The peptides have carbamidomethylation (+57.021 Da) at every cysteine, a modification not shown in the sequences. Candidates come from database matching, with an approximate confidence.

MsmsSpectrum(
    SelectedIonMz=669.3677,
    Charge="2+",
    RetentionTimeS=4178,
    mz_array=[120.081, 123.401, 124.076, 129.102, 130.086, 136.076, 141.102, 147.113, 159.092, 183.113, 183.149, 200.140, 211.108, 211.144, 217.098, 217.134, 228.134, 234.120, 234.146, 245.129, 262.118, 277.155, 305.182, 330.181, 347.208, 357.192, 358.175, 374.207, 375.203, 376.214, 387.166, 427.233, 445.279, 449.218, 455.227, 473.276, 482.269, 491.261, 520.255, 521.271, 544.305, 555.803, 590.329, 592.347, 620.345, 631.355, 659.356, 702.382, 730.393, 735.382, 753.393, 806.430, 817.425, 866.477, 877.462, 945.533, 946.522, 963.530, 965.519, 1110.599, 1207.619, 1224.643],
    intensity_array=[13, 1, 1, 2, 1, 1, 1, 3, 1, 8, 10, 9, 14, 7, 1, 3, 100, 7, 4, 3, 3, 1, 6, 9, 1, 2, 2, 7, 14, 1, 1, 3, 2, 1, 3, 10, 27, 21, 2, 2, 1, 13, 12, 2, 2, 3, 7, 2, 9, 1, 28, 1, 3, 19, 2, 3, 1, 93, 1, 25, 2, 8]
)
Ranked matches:
  INFPIYVWASK	99%
Elemental formula: C67H96N14O15; Theoretical neutral mass: 1336.7180 Da; Intensity explained: 89%; Bond coverage: 10 of 10; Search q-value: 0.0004; Neutral mass: 1336.721 Da
Assigned peaks:
120.081: imm. F
129.102: y1-18
130.086: y1-17
136.076: imm. Y
147.113: y1
159.092: imm. W
183.149: int. PI-28
200.140: a2
211.108: b2-17
211.144: int. PI
217.134: int. FP-28
228.134: b2
234.146: y2
245.129: int. FP
262.118: int. NF
277.155: int. IY
305.182: y3
347.208: a3
357.192: b3-18
358.175: b3-17
374.207: int. PIY
375.203: b3
449.218: int. YVW
455.227: b4-17
473.276: int. PIYV
482.269: y8(2+)
491.261: y4
520.255: int. YVWA
555.803: y9(2+)
590.329: y5
659.356: int. PIYVW
730.393: b6-18
735.382: y6-18
753.393: y6
866.477: y7
963.530: y8
1110.599: y9
1207.619: y10-17
1224.643: y10

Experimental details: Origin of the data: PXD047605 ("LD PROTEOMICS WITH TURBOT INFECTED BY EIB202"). Organism: Scophthalmus maximus. Recorded for this sample: material: liver lipid droplets; time: 48 hours post-injection; treatment: PBS injection (control). Proteins were digested with trypsin. Instrument: Q Exactive HF (fragmentation by HCD).